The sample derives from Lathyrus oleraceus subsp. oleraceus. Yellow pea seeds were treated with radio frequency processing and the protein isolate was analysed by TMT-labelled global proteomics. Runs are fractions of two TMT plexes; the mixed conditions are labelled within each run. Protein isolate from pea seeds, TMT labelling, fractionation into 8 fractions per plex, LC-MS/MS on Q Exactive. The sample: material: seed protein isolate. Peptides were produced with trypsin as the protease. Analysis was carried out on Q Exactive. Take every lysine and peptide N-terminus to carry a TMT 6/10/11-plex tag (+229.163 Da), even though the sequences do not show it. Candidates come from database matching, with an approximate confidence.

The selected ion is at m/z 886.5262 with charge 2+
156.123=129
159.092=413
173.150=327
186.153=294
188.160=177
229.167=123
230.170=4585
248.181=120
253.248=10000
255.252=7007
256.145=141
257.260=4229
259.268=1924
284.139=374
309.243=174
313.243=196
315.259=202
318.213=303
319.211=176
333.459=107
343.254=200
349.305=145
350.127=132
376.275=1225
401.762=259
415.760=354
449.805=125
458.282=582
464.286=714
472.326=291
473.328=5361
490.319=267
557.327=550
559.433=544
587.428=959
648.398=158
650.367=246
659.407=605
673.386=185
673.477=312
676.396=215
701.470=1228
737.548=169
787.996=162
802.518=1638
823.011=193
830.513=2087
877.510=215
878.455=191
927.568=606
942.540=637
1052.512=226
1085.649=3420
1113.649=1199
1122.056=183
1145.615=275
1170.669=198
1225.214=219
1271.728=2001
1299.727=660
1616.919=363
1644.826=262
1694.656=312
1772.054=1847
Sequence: KNEPWWPK (prob. 99%)
PTMs: only the fixed ones | Theoretical neutral mass: 1771.0390 Da | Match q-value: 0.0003 | Precursor neutral mass: 1771.038 Da | Residues the ladder does not order: none
Identified fragments:
159.092  imm. W
230.170  whole tag
376.275  y1+
464.286  b4++
473.328  y2+
557.327  b5++
559.433  a1+
587.428  b1+
650.367  b6++
659.407  y3+
673.477  a2+
701.470  b2+
802.518  a3+
830.513  b3+
927.568  b4+
942.540  y5+
1085.649  a5+
1113.649  b5+
1271.728  a6+
1299.727  b6+
1772.054  prec+